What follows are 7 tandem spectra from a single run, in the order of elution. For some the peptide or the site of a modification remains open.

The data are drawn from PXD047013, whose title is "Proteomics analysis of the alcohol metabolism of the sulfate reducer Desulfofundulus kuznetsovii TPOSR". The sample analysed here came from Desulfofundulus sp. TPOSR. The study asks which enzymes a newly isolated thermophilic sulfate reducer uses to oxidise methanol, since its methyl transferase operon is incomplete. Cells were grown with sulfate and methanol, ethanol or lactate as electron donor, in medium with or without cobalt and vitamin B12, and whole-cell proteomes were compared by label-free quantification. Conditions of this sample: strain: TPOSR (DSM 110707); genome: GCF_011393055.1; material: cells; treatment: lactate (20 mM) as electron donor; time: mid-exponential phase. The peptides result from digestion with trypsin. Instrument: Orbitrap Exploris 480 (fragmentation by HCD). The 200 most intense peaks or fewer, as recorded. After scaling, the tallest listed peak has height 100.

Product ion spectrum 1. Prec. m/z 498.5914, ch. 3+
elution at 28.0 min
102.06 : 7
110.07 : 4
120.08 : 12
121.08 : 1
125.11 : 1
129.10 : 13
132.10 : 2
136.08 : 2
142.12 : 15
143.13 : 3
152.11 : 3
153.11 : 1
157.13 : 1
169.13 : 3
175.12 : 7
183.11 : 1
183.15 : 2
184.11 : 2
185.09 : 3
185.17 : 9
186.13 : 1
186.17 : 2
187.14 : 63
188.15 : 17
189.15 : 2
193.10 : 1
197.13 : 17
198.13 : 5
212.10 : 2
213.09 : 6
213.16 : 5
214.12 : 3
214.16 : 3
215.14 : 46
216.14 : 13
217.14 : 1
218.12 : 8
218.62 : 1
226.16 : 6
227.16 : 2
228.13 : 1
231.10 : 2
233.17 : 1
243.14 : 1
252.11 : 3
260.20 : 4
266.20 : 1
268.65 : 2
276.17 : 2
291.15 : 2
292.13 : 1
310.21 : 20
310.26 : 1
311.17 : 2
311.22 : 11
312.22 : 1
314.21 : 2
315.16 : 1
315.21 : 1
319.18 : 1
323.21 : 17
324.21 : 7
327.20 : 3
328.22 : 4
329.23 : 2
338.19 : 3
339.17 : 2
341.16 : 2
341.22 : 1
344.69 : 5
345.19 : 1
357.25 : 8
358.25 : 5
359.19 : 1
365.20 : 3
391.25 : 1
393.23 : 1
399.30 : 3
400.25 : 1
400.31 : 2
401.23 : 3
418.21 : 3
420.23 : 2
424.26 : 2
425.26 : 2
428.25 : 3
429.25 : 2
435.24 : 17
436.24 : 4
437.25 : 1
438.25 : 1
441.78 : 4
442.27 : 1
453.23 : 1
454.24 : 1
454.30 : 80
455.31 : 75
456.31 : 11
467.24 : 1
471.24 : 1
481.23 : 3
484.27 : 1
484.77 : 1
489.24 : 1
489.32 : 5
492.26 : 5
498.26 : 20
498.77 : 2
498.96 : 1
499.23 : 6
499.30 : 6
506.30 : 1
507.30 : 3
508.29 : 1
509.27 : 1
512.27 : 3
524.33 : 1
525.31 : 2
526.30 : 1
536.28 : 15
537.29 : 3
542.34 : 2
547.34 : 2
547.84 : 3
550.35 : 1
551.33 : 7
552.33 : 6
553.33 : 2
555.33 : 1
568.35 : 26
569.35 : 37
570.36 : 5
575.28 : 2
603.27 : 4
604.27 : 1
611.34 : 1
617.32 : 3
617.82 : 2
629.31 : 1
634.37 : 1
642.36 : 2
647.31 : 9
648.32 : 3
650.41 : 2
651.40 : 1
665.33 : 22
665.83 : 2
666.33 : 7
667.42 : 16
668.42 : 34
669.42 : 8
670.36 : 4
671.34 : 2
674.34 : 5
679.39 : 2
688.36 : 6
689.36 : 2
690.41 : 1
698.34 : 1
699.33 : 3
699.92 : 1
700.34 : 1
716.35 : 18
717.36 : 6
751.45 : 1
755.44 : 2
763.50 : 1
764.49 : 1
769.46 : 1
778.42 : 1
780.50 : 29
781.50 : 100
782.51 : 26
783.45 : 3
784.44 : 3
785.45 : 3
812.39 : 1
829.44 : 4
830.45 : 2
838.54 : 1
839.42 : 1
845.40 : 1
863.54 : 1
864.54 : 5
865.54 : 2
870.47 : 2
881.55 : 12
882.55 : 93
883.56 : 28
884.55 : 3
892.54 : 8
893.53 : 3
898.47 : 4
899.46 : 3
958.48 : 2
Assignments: 175.12 = y1; 338.19 = y2; 435.24 = y3; 218.12 = y3++; 536.28 = y4; 268.65 = y4++; 665.33 = y5; 228.13 = b2; 365.20 = b3; 512.27 = b4; 716.35 = b6; 829.44 = b7; 958.48 = b8; 418.21 = y3-NH3; 647.31 = y5-H2O; 454.24 = y7-H2O++; 698.34 = b6-H2O; 699.33 = b6-NH3; 688.36 = a6; 102.06 = imm. E; 110.07 = imm. H; 120.08 = imm. F; 136.08 = imm. Y; 121.08 = imm. F isotope; 218.62 = y3++ isotope; 436.24 = y3 isotope; 537.29 = y4 isotope; 648.32 = y5-H2O isotope; 666.33 = y5 isotope; 689.36 = a6 isotope; 700.34 = b6-NH3 isotope; 717.36 = b6 isotope; 830.45 = b7 isotope
Peptide matches:
* INHFGFIETPYR (confidence 0.90)
Calculated mass: 1492.7463 Da
Backbone bonds with an ion: 9 of 11
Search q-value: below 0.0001
Protein: DNA-directed RNA polymerase subunit beta (rpoB, A0A1M6LZP6)

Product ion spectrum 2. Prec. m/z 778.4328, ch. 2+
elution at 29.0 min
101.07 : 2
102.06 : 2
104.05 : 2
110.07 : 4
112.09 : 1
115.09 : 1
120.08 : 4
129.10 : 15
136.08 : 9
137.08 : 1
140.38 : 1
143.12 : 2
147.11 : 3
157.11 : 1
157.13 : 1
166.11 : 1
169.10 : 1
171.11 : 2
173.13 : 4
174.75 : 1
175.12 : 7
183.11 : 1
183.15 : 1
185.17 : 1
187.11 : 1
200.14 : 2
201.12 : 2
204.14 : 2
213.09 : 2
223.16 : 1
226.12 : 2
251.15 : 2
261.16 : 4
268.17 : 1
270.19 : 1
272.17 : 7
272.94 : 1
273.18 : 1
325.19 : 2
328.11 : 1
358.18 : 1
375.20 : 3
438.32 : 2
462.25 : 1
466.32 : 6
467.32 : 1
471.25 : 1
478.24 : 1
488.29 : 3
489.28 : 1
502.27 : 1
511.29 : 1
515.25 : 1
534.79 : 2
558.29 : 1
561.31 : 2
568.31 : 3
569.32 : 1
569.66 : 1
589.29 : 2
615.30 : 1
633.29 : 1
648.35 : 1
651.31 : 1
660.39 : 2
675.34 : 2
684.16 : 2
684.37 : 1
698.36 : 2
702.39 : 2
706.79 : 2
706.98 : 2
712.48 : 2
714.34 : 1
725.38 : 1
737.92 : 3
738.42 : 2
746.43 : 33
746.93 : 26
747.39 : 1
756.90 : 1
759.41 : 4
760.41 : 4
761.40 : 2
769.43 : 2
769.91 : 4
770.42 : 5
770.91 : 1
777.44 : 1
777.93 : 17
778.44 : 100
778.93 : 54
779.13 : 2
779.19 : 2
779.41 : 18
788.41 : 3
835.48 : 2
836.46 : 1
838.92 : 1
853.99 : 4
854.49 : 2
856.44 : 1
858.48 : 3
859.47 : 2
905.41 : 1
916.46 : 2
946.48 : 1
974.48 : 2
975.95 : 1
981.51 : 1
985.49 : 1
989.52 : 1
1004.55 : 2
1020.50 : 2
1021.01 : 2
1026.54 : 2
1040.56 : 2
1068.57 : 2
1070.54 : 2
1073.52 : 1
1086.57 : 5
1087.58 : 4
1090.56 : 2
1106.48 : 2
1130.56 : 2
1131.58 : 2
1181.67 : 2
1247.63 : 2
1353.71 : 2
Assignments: 147.11 = y1; 204.14 = y2; 261.16 = y3; 375.20 = y4; 488.29 = y5; 1090.56 = y10; 270.19 = b2; 466.32 = b4; 478.24 = b8++; 1068.57 = b9; 534.79 = b9++; 1181.67 = b10; 648.35 = b11++; 129.10 = y1-H2O; 187.11 = y2-NH3; 358.18 = y4-NH3; 471.25 = y5-NH3; 1073.52 = y10-NH3; 438.32 = a4; 746.43 = p-CH4SO++; 769.43 = p-H2O++; 769.91 = p-NH3++; 778.44 = p++; 104.05 = imm. M; 112.09 = imm. R-NH3; 467.32 = b4 isotope; 746.93 = p-CH4SO++ isotope
Peptide matches:
* RLPVPMM[Oxidation]NILNGGK (confidence 0.65)
* RLPVPM[Oxidation]MNILNGGK (confidence 0.30)
These differ only in where the modification sits.
Protein: Enolase (eno, A0A1M6C4K1)

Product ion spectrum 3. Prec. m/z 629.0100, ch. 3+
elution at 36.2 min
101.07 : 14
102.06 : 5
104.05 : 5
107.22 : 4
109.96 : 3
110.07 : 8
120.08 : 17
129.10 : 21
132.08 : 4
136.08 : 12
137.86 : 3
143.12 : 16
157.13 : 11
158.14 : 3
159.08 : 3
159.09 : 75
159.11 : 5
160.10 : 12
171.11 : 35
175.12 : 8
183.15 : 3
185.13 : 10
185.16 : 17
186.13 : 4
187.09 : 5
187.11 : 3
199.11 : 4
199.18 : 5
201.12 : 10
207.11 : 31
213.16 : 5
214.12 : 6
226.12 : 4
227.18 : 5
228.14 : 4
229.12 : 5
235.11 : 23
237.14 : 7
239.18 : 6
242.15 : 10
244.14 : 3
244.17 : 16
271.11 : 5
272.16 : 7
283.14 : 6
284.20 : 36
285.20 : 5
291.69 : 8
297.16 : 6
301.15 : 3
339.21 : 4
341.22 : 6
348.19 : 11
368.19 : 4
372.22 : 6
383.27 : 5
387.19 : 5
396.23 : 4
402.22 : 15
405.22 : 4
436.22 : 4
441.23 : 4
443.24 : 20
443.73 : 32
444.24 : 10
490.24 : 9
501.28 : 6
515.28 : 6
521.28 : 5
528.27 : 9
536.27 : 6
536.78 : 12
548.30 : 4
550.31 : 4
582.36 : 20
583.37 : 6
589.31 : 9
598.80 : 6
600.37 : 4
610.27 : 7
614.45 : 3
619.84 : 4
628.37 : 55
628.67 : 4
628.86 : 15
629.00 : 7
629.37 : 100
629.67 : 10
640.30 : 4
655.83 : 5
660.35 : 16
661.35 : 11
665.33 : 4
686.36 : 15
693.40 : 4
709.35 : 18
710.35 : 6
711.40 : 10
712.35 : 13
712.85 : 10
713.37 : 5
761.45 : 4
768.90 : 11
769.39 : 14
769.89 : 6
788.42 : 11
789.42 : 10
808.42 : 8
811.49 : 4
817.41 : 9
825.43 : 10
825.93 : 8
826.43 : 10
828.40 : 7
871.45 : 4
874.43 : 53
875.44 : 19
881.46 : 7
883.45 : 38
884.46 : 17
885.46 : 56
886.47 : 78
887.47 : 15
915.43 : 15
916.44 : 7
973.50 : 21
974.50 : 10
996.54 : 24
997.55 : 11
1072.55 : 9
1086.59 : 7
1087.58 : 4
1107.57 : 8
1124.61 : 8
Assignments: 244.17 = y2; 372.22 = y4; 582.36 = y6; 291.69 = y6++; 711.40 = y7; 883.45 = y9; 996.54 = y10; 1124.61 = y11; 214.12 = b3; 301.15 = b4; 129.10 = y1-H2O; 693.40 = y7-H2O; 808.42 = y8-H2O; 1107.57 = y11-NH3; 283.14 = b4-H2O; 396.23 = b5-H2O; 871.45 = b9-H2O; 186.13 = a3; 101.07 = imm. Q; 102.06 = imm. E; 136.08 = imm. Y; 583.37 = y6 isotope; 884.46 = y9 isotope; 997.55 = y10 isotope
Peptide matches:
* GGVSIAYLQIGDEPIGAPK (confidence 0.90)
Calculated mass: 1883.9993 Da
Backbone bonds with an ion: 9 of 18
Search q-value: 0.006
Probable co-eluting peptide: ALWPQAVWER/2 at m/z 628.33, with 175.12 = y1; 185.13 = b2; 490.24 = y3; 589.31 = y4; 660.35 = y5; 885.46 = y7

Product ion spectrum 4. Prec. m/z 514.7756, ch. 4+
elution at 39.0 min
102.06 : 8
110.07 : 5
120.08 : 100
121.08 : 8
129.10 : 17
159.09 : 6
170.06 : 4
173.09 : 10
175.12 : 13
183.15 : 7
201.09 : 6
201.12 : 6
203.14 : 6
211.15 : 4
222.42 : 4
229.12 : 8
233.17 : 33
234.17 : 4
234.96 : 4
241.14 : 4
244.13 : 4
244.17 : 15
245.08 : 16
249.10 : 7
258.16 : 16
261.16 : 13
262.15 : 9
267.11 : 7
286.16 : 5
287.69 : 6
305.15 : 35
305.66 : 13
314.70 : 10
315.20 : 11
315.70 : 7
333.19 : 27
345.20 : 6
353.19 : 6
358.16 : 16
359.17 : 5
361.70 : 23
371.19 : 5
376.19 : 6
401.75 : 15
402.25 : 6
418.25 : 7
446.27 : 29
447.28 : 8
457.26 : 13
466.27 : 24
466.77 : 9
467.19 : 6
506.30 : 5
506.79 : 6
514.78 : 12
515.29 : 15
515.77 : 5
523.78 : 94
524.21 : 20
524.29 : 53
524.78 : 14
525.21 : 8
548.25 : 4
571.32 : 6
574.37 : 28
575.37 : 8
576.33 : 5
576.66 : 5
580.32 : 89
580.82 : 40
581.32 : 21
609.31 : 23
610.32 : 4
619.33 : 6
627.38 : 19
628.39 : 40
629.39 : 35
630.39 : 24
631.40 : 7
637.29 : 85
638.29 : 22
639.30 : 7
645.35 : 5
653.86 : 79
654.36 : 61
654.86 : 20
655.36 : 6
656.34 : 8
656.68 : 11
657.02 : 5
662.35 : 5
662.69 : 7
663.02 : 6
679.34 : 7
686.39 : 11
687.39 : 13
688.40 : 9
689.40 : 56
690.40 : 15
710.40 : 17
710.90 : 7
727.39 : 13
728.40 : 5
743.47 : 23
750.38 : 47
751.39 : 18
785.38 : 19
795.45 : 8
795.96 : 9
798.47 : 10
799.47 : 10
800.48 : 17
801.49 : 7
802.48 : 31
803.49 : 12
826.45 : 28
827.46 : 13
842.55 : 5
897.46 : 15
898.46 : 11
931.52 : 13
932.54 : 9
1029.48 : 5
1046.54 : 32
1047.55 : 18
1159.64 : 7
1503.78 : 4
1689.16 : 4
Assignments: 175.12 = y1; 262.15 = y2; 333.19 = y3; 446.27 = y4; 574.37 = y5; 287.69 = y5++; 689.40 = y6; 345.20 = y6++; 802.48 = y7; 401.75 = y7++; 931.52 = y8; 466.27 = y8++; 1046.54 = y9; 523.78 = y9++; 1159.64 = y10; 580.32 = y10++; 653.86 = y11++; 710.40 = y12++; 795.45 = y14++; 576.33 = y15+++; 619.33 = y16+++; 662.35 = y17+++; 201.09 = b2; 467.19 = b4; 524.21 = b5; 637.29 = b6; 750.38 = b7; 897.46 = b8; 457.26 = y8-H2O++; 571.32 = y10-H2O++; 645.35 = y11-NH3++; 173.09 = a2; 609.31 = a6; 514.78 = p++++; 201.12 = LD-CO internal; 229.12 = LD internal; 233.17 = IF-CO internal; 245.08 = DE internal; 249.10 = EH-H2O internal; 261.16 = IF internal; 267.11 = EH internal; 358.16 = LDE internal; 376.19 = FLD internal; 102.06 = imm. E; 110.07 = imm. H; 120.08 = imm. F; 121.08 = imm. F isotope; 234.17 = IF-CO internal isotope; 359.17 = LDE internal isotope; 402.25 = y7++ isotope; 447.28 = y4 isotope; 466.77 = y8++ isotope; 525.21 = b5 isotope; 575.37 = y5 isotope; 576.66 = y15+++ isotope; 580.82 = y10++ isotope; 581.32 = y10++ 2nd isotope; 638.29 = b6 isotope; 639.30 = b6 2nd isotope; 654.36 = y11++ isotope; 654.86 = y11++ 2nd isotope; 655.36 = y11++ 3rd isotope; 662.69 = y17+++ isotope; 663.02 = y17+++ 2nd isotope; 690.40 = y6 isotope; 710.90 = y12++ isotope; 803.49 = y7 isotope; 898.46 = b8 isotope; 1047.55 = y9 isotope
Peptide matches:
* AEEHGIIFLDEIDKIASR (confidence 0.99)
Calculated mass: 2055.0637 Da
Backbone bonds with an ion: 17 of 17
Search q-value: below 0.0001
Protein: ATP-dependent protease ATPase subunit HslU (hslU, A0A1M6EY39)

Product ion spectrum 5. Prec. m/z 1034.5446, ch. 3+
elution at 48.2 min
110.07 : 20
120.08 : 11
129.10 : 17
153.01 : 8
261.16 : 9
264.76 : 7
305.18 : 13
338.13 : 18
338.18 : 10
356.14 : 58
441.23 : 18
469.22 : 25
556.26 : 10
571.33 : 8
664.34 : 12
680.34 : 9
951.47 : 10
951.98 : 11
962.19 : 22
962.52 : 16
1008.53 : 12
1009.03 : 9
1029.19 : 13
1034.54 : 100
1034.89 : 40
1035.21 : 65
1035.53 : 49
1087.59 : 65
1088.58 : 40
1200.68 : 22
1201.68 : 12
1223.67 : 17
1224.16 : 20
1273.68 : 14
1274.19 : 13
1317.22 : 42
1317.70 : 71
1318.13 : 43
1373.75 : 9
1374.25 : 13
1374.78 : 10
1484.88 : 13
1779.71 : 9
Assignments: 305.18 = y3; 664.34 = y6; 1087.59 = y11; 1200.68 = y12; 1484.88 = y15; 1273.68 = y26++; 1317.22 = y27++; 1373.75 = y28++; 356.14 = b3; 469.22 = b4; 556.26 = b5; 951.47 = b19++; 129.10 = y1-H2O; 338.13 = b3-H2O; 441.23 = a4; 1034.54 = p+++; 261.16 = FL internal; 110.07 = imm. H; 120.08 = imm. F; 1088.58 = y11 isotope; 1201.68 = y12 isotope; 1274.19 = y26++ isotope; 1374.25 = y28++ isotope
Peptide matches:
* MSHISTGGGASLEFLEGKVLPGVAVLMDTGK (confidence 0.90)
Calculated mass: 3100.5937 Da
Backbone bonds with an ion: 8 of 30
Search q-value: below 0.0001
Protein: Phosphoglycerate kinase (pgk, A0A1M6C497)

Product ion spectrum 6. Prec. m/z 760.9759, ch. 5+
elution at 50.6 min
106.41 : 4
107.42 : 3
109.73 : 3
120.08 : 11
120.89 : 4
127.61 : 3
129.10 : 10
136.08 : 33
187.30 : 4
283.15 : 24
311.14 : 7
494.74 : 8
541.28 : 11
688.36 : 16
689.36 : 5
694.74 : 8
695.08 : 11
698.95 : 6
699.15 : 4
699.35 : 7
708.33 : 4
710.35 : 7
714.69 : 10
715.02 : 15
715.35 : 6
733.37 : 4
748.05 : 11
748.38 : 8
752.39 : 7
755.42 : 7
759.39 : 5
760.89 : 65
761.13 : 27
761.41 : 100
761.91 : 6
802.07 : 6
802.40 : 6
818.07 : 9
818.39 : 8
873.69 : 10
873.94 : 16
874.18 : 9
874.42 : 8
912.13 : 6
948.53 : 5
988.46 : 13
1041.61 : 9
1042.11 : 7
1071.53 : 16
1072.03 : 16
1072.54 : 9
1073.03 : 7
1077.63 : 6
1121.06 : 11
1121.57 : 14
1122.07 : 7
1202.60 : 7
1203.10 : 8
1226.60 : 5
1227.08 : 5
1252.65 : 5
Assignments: 541.28 = y5; 688.36 = y6; 874.42 = y8; 988.46 = y9; 494.74 = y9++; 698.95 = y31^5; 311.14 = b2; 1226.60 = b21++; 818.07 = b21+++; 283.15 = a2; 120.08 = imm. F; 136.08 = imm. Y; 689.36 = y6 isotope; 699.15 = y31^5 isotope; 699.35 = y31^5 2nd isotope
Peptide matches:
* FYPGEEKNDEKFARQLAELADVYVNDAFGTAHR (confidence 0.60)

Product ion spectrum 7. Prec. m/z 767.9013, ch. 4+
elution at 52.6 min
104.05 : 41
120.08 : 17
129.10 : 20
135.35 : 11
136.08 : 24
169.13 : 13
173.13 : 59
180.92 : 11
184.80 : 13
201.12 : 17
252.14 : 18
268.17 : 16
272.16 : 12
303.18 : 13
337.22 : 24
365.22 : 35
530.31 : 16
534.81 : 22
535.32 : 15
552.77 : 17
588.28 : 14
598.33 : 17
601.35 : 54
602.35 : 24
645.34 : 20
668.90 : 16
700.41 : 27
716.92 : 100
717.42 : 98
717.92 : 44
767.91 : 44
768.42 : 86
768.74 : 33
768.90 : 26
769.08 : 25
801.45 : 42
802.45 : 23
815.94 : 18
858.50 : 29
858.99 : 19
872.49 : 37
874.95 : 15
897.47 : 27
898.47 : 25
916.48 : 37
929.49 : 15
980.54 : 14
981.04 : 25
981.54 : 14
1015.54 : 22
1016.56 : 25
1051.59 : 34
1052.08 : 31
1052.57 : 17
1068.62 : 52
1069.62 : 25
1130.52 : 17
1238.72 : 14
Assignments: 303.18 = y3; 530.31 = y5; 601.35 = y6; 700.41 = y7; 801.45 = y8; 872.49 = y9; 1068.62 = y11; 534.81 = y11++; 1238.72 = y13; 716.92 = y15++; 598.33 = b7; 897.47 = b10; 1051.59 = y11-NH3; 767.91 = p++++; 173.13 = LS-CO internal; 201.12 = LS internal; 268.17 = GPL internal; 272.16 = VAT internal; 365.22 = PPGI internal; 104.05 = imm. M; 136.08 = imm. Y; 535.32 = y11++ isotope; 602.35 = y6 isotope; 717.42 = y15++ isotope; 717.92 = y15++ 2nd isotope; 802.45 = y8 isotope; 898.47 = b10 isotope; 1069.62 = y11 isotope
Peptide matches:
* SGPLSGVDALYSMVQMPPGIPVATVAINGAR (confidence 0.90)
Calculated mass: 3067.5835 Da
Backbone bonds with an ion: 11 of 30
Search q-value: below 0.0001
Protein: N5-carboxyaminoimidazole ribonucleotide mutase (purE, A0A1M6IVV6)